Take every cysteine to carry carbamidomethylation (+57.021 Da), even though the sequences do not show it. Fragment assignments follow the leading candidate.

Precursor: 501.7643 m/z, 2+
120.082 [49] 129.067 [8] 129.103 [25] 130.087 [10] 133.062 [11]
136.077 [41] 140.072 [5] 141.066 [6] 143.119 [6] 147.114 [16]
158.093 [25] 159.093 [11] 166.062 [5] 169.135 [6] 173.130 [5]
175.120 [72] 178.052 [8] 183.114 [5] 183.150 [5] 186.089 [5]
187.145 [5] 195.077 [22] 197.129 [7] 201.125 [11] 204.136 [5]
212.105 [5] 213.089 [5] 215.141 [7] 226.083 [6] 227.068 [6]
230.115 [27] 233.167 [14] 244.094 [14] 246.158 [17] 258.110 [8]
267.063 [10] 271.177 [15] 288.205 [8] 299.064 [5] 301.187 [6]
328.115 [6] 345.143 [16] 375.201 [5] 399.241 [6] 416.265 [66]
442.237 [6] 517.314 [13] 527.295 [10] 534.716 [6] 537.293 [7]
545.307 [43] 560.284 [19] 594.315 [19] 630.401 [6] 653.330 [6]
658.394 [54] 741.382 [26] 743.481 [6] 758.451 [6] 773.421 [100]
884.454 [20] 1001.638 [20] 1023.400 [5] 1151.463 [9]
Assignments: [(129.067, "int. GA"), (158.093, "y1-NH3"), (175.120, "y1"), (212.105, "b2-H2O"), (213.089, "b2-NH3"), (230.115, "b2"), (244.094, "int. QD"), (258.110, "int. EGA"), (271.177, "y2-NH3"), (288.205, "y2"), (328.115, "b3-NH3"), (345.143, "b3"), (399.241, "y4-NH3"), (416.265, "y4"), (442.237, "y8-H2O^2+"), (527.295, "y5-H2O"), (545.307, "y5"), (658.394, "y6"), (773.421, "y7"), (884.454, "y8-NH3")]
Proposed sequence: TQDLEGALR (99%)
Formula: C41H71N13O16; Monoisotopic mass: 1001.5142 Da; Precursor mass error: -0.1 ppm; Intensity explained: 51%; Cleavages seen: 6 of 8; Organism: Homo sapiens; Observed mass: 1001.514 Da; Order not shown by the fragments: T1-Q2, G6-A7

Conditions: Species of origin: Homo sapiens. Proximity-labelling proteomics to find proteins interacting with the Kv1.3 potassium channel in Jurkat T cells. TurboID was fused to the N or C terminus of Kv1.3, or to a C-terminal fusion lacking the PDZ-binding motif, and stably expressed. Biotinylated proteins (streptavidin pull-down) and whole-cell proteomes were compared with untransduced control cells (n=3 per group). Sample conditions: strain: Jurkat clone E6-1; material: cells; medium: RPMI-1640 with 10% FBS. The peptides result from digestion with trypsin. Acquisition instrument: Q Exactive. The software merged each recognised isotope cluster into one peak at charge 1.